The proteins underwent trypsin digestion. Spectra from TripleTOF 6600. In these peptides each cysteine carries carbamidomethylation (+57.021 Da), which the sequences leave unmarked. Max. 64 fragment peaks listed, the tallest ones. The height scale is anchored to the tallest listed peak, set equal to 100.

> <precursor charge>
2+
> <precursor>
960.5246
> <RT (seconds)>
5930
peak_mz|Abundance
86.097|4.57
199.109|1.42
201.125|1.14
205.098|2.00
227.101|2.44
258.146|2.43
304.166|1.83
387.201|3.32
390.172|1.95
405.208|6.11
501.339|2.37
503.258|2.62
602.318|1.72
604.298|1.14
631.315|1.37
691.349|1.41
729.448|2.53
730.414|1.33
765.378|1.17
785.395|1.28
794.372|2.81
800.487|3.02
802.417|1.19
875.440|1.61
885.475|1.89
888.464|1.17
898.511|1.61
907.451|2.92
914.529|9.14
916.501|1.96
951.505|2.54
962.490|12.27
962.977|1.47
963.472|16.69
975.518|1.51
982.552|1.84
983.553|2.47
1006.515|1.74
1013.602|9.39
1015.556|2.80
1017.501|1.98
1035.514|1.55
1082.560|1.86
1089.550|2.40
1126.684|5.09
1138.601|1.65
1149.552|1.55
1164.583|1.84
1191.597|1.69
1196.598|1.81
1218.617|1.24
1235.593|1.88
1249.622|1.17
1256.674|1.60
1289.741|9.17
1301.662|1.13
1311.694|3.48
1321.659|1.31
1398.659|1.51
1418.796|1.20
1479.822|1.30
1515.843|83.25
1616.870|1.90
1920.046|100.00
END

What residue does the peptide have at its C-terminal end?
K = lysine.

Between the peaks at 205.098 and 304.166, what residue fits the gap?
Taking the difference yields 99.068, in agreement with valine (V), residue mass 99.068.

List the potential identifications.
FGVTPEYLVNAEVLQIK [near certain, 99%]

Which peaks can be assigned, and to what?
1920.046 (prec), 1515.843 (y13), 1013.602 (y9), 1289.741 (y11), 914.529 (y8), 405.208 (b4), 1126.684 (y10), 86.097 (L/I immonium), 387.201 (b4-H2O), 800.487 (y7), 907.451 (b8), 794.372 (b7), 951.505 (prec-H2O 2+), 729.448 (y6), 227.101 (PE internal), 258.146 (GVT internal), 501.339 (y4), 205.098 (b2), 1616.870 (y14), 304.166 (b3), 1006.515 (b9), 602.318 (PEYLV internal), 1191.597 (b11), 199.109 (TP internal), 631.315 (b6), 1418.796 (y12), 201.125 (VT internal)